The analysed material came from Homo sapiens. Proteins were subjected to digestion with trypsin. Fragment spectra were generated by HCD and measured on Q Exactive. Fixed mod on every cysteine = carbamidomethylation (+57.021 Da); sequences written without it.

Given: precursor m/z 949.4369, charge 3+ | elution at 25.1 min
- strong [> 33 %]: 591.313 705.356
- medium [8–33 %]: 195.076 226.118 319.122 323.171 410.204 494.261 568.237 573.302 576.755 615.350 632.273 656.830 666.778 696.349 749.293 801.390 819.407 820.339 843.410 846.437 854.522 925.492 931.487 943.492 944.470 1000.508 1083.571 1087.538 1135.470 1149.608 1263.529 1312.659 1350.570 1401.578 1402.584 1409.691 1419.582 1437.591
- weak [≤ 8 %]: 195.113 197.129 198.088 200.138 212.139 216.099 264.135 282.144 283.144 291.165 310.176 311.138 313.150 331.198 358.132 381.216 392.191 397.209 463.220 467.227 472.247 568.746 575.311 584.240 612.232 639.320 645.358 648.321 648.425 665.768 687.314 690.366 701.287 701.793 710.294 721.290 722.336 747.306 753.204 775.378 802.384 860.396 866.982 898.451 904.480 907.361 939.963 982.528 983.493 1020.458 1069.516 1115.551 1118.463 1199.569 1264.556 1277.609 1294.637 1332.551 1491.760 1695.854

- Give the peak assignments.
  y5 591.313
y14++ 705.356
b13-H2O 1419.582
y9 943.492
y13 1312.659
b10 1135.470
y14 1409.691
b13 1437.591
y10 1000.508
int(PPQ) 323.171
y13++ 656.830
y11 1087.538
b10++ 568.237
y4 494.261
b7 820.339
b11 1263.529
y8 846.437
y14-H2O++ 696.349
b6 749.293
int(PQ) 226.118
a2 319.122
int(SPPQ) 410.204
b11++ 632.273
b12-H2O++ 666.778
b12 1350.570
y9-H2O 925.492
y5-H2O 573.302
y2 310.176
y9++ 472.247
int(PP) 195.113
int(PQS) 313.150
a5 584.240
b5 612.232
b8 907.361
int(PPQSG) 467.227
b12-H2O 1332.551
b9 1020.458
y3 397.209
y13-NH3++ 648.321
int(SPP) 282.144
int(QS) 216.099
y13-H2O 1294.637
b13-H2O++ 710.294
y11-H2O 1069.516
int(SPP-H2O) 264.135
int(QS-H2O) 198.088
y10-NH3 983.493

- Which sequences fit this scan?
  1. CWGAHHASLDQSSPPQSGPPGTPPSYK	confident

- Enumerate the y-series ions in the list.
  y2, y3, y4, y5, y8, y9, y10, y11, y13 and y14.

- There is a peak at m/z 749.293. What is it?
  The peak at m/z 749.293 is the ion b6, which here means the first 6 residues (CWGAHH), charge 1+.